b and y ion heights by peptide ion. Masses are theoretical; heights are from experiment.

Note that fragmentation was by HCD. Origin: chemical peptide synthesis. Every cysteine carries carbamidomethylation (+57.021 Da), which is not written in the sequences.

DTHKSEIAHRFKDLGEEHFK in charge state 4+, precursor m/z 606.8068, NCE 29
147.113,60.3 y1
217.082,14.2 b2
285.138,4.7 b5++
294.181,52.8 y2
354.141,28.7 b3
373.677,9.4 y6++
406.201,7.6 b7++
430.219,33.6 y7++
431.240,20.7 y3
441.719,5.4 b8++
482.236,26.0 b4
484.257,21.7 b12+++
487.733,10.6 y8++
514.932,12.9 y12+++
522.599,43.1 b13+++
538.611,8.7 y13+++
560.283,79.1 y4
560.294,79.1 b14+++
576.306,52.6 y14+++
579.301,28.7 b15+++
588.299,14.2 b10++
619.320,8.0 y15+++
622.315,21.7 b16+++
625.314,5.1 y10++
648.331,69.4 y16+++
665.329,16.8 b17+++
689.325,13.2 y5
691.029,100.0 y17+++
698.310,17.8 b6
703.365,10.2 y11++
711.015,59.3 b18+++
725.881,23.9 b12++
736.715,53.6 y18+++
746.347,69.9 y6
760.038,33.8 b19+++
771.894,43.4 y12++
783.395,30.1 b13++
807.413,40.8 y13++
811.394,7.9 b7
859.431,21.4 y7
863.955,9.8 y14++
971.992,15.8 y16++
974.458,10.3 y8
997.490,8.7 b17++

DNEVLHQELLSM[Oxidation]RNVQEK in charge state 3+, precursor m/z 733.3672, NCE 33
147.113,23.1 y1
230.077,63.3 b2
276.155,15.1 y2
359.120,100.0 b3
404.214,8.9 y3
458.188,33.3 b4
483.220,2.7 b8++
503.282,4.2 y4
504.251,3.5 y8++
560.793,1.5 y9++
571.272,7.7 b5
617.325,8.1 y5
617.335,8.1 y10++
681.856,5.7 y11++
708.331,8.9 b6
745.885,19.6 y12++
773.426,10.6 y6
791.388,1.9 b13++
814.415,54.4 y13++
836.390,6.5 b7
848.410,6.4 b14++
870.957,34.7 y14++
897.944,8.0 b15++
920.491,11.2 y15++
961.973,8.3 b16++
965.432,12.7 b8
985.012,3.4 y16++
1007.494,11.2 y8
1026.494,5.2 b17++
1078.516,10.8 b9
1120.578,5.1 y9
1191.600,3.7 b10
1233.662,3.5 y10
1362.705,6.4 y11
1490.763,3.7 y12

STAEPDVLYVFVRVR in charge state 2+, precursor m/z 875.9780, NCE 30
175.119,21.2 y1
189.087,4.8 b2
260.124,8.8 b3
389.167,10.9 b4
575.858,85.0 y9++
681.898,100.0 y11++
746.420,3.5 y12++
775.494,8.1 y6
781.938,5.1 y13++
938.557,4.7 y7
976.462,3.6 b9
1051.641,9.7 y8
1362.789,13.4 y11

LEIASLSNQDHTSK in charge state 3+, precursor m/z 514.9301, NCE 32
147.113,7.6 y1
234.145,9.7 y2
243.134,100.0 b2
335.193,12.8 y3
356.218,8.3 b3
415.194,4.5 y7++
427.255,1.7 b4
458.710,24.4 y8++
472.251,15.9 y4
514.287,0.9 b5
515.252,20.5 y9++
558.768,41.6 y10++
587.278,11.7 y5
594.286,45.7 y11++
650.828,25.4 y12++
715.337,16.2 y6
715.350,16.2 y13++
829.380,25.1 y7
916.412,67.9 y8
1029.496,11.8 y9
1116.528,23.0 y10
1187.565,11.8 y11

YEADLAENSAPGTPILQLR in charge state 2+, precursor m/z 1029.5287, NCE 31
175.119,4.7 y1
288.203,5.9 y2
293.113,12.1 b2
364.150,6.1 b3
416.262,4.4 y3
479.177,11.9 b4
529.346,5.4 y4
592.261,6.6 b5
663.298,10.9 b6
739.482,24.7 y6
792.341,3.9 b7
840.530,2.9 y7
897.552,4.6 y8
906.384,1.6 b8
993.416,3.6 b9
994.604,100.0 y9
1064.453,2.9 b10
1065.641,20.0 y10
1152.674,17.6 y11
1266.716,18.5 y12
1395.759,18.1 y13
1466.796,17.8 y14
1579.880,2.3 y15
1765.944,1.4 y17

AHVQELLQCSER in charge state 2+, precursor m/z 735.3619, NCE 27
175.119,9.5 y1
209.103,100.0 b2
308.172,48.8 b3
391.194,2.2 y3
436.230,10.5 b4
551.224,11.3 y4
565.273,13.5 b5
678.357,13.3 b6
679.283,19.5 y5
699.843,30.3 y11++
791.441,8.6 b7
792.367,23.1 y6
905.451,26.5 y7
919.500,3.7 b8
1034.494,32.0 y8
1162.552,84.4 y9
1261.620,88.7 y10

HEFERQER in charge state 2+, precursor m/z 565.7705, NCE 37
175.119,100.0 y1
267.109,89.5 b2
432.220,22.7 y3
432.720,63.2 y6++
497.241,9.3 y7++
588.321,11.3 y4
864.432,10.9 y6
956.422,26.7 b7

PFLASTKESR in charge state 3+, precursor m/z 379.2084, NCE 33
175.119,66.0 y1
245.128,27.7 b2
262.151,52.1 y2
354.188,28.6 y6++
358.213,24.8 b3
389.706,53.7 y7++
391.194,57.5 y3
446.248,27.7 y8++
519.289,37.1 y4
620.336,18.3 y5
707.368,57.7 y6
778.405,100.0 y7
891.489,11.3 y8

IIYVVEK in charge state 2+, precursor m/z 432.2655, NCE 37
147.113,61.2 y1
227.175,23.1 b2
276.155,86.7 y2
375.224,100.0 y3
390.239,4.2 b3
474.292,33.7 y4
637.356,50.7 y5
750.440,12.0 y6

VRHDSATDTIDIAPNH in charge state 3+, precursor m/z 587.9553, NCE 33
156.077,37.1 y1
184.090,0.4 y3++
254.635,3.7 b4++
256.177,4.6 b2
270.120,11.1 y2
276.150,0.4 y5++
298.151,16.7 b5++
333.664,12.4 y6++
333.670,12.4 b6++
367.172,100.0 y3
384.193,11.3 b7++
390.206,0.7 y7++
393.236,3.1 b3
438.210,44.8 y4
441.707,62.2 b8++
492.231,36.0 b9++
508.263,11.2 b4
548.767,2.5 y10++
548.773,2.5 b10++
551.294,15.8 y5
595.295,8.0 b5
606.286,22.2 b11++
662.828,1.2 b12++
666.321,65.8 y6
666.332,65.8 b6
698.347,0.7 b13++
767.379,8.4 b7
779.405,7.5 y7
880.452,2.9 y8
882.406,24.1 b8
983.454,15.3 b9
995.479,1.7 y9
1096.527,2.2 y10
1096.538,2.2 b10
1167.564,0.4 y11
1211.565,6.9 b11